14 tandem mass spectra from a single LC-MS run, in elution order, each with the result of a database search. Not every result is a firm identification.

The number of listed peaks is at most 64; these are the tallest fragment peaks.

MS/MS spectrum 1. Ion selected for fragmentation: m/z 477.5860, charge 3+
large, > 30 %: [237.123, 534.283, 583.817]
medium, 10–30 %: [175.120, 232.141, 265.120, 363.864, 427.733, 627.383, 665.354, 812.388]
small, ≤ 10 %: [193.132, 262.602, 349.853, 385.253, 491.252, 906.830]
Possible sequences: {"TYVVRPGEAPEGR": "99%"}
Annotated peaks: 175.12 y1, 232.14 y2, 237.12 a2, 265.12 b2, 534.28 y10²⁺, 583.82 y11²⁺, 665.35 y12²⁺, 812.39 y8

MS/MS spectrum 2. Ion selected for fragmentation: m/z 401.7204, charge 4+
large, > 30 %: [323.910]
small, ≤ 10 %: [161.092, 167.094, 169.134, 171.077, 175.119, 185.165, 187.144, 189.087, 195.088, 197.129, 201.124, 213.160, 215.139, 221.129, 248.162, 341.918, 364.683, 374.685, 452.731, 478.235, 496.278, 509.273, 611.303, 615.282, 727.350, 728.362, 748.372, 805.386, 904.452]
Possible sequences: {"QTHVTPVLLSHTDR": "60%"}
Annotated peaks: 175.12 y1, 364.68 y6²⁺, 615.28 y5, 728.36 y6

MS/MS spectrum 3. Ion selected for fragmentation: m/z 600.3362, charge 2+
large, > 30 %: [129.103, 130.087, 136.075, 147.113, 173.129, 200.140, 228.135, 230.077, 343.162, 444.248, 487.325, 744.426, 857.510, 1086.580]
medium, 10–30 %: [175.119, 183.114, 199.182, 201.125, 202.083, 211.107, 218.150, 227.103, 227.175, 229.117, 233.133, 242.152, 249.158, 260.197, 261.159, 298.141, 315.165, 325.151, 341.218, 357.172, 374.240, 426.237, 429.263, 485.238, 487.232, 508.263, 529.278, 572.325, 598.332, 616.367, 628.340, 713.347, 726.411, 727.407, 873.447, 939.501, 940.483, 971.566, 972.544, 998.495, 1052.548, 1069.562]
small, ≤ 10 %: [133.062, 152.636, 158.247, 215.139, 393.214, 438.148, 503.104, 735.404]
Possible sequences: {"INN[Deamidated]IQELNIK": "95%", "IN[Deamidated]NIQELNIK": "5%"}
Positional isomers that this scan does not fully resolve.
Annotated peaks (first sequence): 129.10 y1-H2O, 130.09 y1-NH3, 147.11 y1, 200.14 a2, 201.13 internal-N[Deamidated]I-CO, 202.08 internal-NN[Deamidated]-CO, 211.11 b2-NH3, 228.14 b2, 229.12 internal-N[Deamidated]I, 230.08 internal-NN[Deamidated], 242.15 internal-IQ, 260.20 y2, 315.17 a3, 325.15 b3-H2O, 341.22 internal-LNI, 343.16 b3, 374.24 y3, 429.26 y7²⁺, 485.24 internal-QELN, 487.33 y4, 616.37 y5, 713.35 b6, 726.41 y6-H2O, 744.43 y6, 857.51 y7, 940.48 b8, 972.54 y8, 1069.56 y9-NH3, 1086.58 y9

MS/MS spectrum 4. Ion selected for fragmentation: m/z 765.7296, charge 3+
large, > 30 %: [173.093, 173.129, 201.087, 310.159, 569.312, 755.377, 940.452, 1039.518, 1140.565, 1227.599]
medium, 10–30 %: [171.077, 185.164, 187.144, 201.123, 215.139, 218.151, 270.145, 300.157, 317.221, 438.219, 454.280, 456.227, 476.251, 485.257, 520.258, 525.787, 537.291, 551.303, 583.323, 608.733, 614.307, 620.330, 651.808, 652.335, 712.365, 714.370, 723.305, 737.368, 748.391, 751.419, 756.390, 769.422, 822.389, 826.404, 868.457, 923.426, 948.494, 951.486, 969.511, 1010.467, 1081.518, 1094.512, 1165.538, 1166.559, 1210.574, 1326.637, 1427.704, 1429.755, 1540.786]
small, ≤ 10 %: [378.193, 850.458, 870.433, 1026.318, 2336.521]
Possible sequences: {"AEVTK[Biotin]ITVSTVNNEEHVAK": "90%"}
Annotated peaks: 173.09 a2, 187.14 internal-IT-CO, 201.09 b2, 201.12 y2-NH3, 215.14 internal-IT, 218.15 y2, 300.16 b3, 317.22 y3, 378.19 b5²⁺, 438.22 internal-TK[Biotin]-H2O, 454.28 y4, 456.23 internal-TK[Biotin], 476.25 b7-H2O²⁺, 485.26 b7²⁺, 520.26 y9²⁺, 525.79 b8-H2O²⁺, 569.31 b9-H2O²⁺, 583.32 y5, 614.31 y11²⁺, 620.33 b10-NH3²⁺, 712.37 y6, 714.37 y13²⁺, 737.37 b5-H2O, 755.38 b5, 826.40 y7, 850.46 b6-H2O, 868.46 b6, 923.43 y8-NH3, 940.45 y8, 951.49 b7-H2O, 969.51 b7, 1039.52 y9, 1140.57 y10, 1210.57 y11-NH3, 1227.60 y11, 1427.70 y13, 1540.79 y14

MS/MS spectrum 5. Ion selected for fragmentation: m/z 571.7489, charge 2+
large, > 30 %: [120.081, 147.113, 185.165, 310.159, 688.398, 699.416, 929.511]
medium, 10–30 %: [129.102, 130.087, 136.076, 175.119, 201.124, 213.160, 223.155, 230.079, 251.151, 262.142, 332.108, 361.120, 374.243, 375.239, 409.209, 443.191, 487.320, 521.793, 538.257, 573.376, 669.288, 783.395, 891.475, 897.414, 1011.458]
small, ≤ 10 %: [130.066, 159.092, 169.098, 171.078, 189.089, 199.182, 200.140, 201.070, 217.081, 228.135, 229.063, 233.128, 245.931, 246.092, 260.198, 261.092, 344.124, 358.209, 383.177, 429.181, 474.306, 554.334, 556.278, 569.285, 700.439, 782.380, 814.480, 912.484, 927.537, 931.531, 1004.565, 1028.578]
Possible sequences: {"MNDIMEFDK": "99%"}
Annotated peaks: 120.08 imm(F), 129.10 y1-H2O, 130.09 y1-NH3, 147.11 y1, 229.06 b2-NH3, 246.09 b2, 262.14 y2, 361.12 b3, 383.18 y6-NH3²⁺, 409.21 y3, 538.26 y4, 669.29 y5, 782.38 y6, 897.41 y7, 1011.46 y8

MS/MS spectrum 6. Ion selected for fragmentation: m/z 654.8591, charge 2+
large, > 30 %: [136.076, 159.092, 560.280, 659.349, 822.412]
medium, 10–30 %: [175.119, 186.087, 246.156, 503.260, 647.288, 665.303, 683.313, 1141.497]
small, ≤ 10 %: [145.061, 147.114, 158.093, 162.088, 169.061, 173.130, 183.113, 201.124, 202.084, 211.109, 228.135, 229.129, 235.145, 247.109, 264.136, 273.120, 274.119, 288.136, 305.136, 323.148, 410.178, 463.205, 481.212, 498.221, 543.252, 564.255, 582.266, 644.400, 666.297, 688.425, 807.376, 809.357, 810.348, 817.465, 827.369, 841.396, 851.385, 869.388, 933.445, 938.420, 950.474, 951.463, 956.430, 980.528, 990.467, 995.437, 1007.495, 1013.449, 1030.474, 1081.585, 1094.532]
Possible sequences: {"LNTYESIELVK": "50%"}
Annotated peaks: 136.08 imm(Y), 147.11 y1, 211.11 b2-NH3, 228.14 b2, 688.43 y6, 817.47 y7, 980.53 y8, 1081.59 y9

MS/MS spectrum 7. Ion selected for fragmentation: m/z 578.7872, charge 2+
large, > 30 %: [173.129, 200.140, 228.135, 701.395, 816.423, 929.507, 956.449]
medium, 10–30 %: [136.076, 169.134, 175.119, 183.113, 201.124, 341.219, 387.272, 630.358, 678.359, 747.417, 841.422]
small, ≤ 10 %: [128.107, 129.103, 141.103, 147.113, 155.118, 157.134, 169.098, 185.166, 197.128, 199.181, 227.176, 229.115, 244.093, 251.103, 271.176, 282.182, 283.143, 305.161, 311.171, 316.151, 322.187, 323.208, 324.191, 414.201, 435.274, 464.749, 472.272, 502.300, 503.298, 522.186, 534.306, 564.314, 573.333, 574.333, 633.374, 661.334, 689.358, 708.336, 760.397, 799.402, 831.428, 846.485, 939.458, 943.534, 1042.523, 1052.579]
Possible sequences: {"SLDYNEIFR": "99%"}
Annotated peaks: 136.08 imm(Y), 173.13 a2, 175.12 y1, 183.11 b2-H2O, 201.12 b2, 305.16 y2-NH3, 316.15 b3, 322.19 y2, 435.27 y3, 522.19 internal-DYNE, 564.31 y4, 661.33 y5-NH3, 678.36 y5, 841.42 y6, 956.45 y7

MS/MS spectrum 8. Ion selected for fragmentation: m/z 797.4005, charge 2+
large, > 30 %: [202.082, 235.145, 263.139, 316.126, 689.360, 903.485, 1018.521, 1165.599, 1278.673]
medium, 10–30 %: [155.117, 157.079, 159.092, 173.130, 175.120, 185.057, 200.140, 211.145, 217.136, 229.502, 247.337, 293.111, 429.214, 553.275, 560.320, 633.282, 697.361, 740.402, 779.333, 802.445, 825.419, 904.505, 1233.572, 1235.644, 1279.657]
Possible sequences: {"NSNLFDTIESLQGR": "99%"}
Annotated peaks: 175.12 y1, 185.06 b2-NH3, 202.08 b2, 316.13 b3, 429.21 b4, 560.32 y5, 689.36 y6, 802.45 y7, 903.49 y8, 1018.52 y9, 1165.60 y10, 1278.67 y11

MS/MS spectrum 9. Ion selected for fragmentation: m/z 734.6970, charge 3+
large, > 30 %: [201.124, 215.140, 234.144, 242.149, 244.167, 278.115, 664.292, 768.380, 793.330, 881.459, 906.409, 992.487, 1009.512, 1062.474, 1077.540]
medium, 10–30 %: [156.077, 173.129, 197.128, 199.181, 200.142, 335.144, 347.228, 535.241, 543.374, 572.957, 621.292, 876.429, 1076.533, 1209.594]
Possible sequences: {"NHPWQ[Deamidated]EISSLQLEEYLSK": "55%", "N[Deamidated]HPWQEISSLQLEEYLSK": "40%"}
Positional isomers that this scan does not fully resolve.
Annotated peaks (first sequence): 173.13 internal-IS-CO, 201.12 internal-IS, 234.14 y2, 242.15 internal-LQ, 347.23 y3, 535.24 b4, 768.38 y6, 793.33 b6, 881.46 y7, 906.41 b7, 992.49 y8-NH3, 1009.51 y8

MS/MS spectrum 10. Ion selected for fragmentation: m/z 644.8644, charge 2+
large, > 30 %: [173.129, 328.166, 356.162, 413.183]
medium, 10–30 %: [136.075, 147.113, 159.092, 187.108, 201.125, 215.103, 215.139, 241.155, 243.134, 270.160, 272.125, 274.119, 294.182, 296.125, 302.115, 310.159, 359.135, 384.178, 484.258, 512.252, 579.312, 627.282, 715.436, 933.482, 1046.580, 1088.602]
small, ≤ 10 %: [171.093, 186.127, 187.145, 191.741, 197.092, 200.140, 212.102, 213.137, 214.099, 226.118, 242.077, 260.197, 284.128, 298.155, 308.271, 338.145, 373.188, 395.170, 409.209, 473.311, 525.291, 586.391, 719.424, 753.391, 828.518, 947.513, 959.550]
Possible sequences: {"SLEMLELNVLK": "99%"}
Annotated peaks: 147.11 y1, 173.13 a2, 201.13 b2, 260.20 y2, 473.31 y4, 586.39 y5, 715.44 y6, 828.52 y7, 959.55 y8, 1088.60 y9

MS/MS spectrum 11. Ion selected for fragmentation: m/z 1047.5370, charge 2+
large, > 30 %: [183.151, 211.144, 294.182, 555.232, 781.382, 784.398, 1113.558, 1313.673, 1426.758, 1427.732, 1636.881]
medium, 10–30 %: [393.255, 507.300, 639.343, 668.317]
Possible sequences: {"C[Pyro-carbamidomethyl]DAKPIISIDTINYNVFK": "70%"}
Annotated peaks: 183.15 internal-PI-CO, 211.14 internal-PI, 294.18 y2, 393.26 y3, 507.30 y4, 555.23 b5, 668.32 b6, 781.38 b7, 784.40 y6, 1113.56 y9, 1313.67 y11, 1426.76 y12, 1636.88 y14

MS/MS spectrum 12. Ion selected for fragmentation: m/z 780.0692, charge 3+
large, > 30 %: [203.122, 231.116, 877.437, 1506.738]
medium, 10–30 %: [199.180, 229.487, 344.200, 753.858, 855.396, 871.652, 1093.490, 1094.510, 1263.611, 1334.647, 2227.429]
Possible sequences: {"MVLLEFVTAAGITHGMDELYK": "90%"}
Annotated peaks: 203.12 a2, 231.12 b2, 344.20 b3, 753.86 y14²⁺, 855.40 y7, 1093.49 y9, 1263.61 y11, 1334.65 y12, 1506.74 y14

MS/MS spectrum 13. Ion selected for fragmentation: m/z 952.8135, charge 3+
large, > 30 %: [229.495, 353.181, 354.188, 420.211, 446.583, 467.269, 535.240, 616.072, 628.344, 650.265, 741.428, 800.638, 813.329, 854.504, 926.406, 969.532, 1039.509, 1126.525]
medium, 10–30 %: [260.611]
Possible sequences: {"RTELQLIDITEDGFVSLLYDN[Deamidated]GDTK": "90%"}
Annotated peaks: 420.21 y4, 535.24 y5, 628.34 b5, 650.27 y6, 741.43 b6, 813.33 y7, 854.50 b7, 926.41 y8, 969.53 b8, 1039.51 y9, 1126.53 y10

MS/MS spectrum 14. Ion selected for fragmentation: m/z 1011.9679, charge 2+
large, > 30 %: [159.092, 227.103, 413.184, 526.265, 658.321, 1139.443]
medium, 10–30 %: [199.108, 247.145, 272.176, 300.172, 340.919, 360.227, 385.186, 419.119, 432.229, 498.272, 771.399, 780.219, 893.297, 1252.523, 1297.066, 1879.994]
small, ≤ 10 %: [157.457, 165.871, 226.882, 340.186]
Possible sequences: {"VFIMDDC[Carbamidomethyl]EEIIPEWLN": "90%"}
Annotated peaks: 159.09 imm(W), 199.11 internal-PE-CO, 227.10 internal-PE, 247.15 b2, 272.18 internal-WL-CO, 300.17 internal-WL, 340.19 internal-IPE, 360.23 b3, 413.18 internal-PEW, 432.23 y3, 526.27 internal-IPEW, 658.32 y5, 771.40 y6, 1139.44 b9, 1252.52 b10

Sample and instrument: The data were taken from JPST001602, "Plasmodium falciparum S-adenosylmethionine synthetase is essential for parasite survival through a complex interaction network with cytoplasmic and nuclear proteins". Sample details: organism: Plasmodium falciparum; strain: NF54; extract: streptavidin pull-down of biotinylated proteins; method: nanoLC-MS/MS Orbitrap Exploris 480 DDA positive mode. Proteolysis: trypsin. Note that fragmentation was by HCD.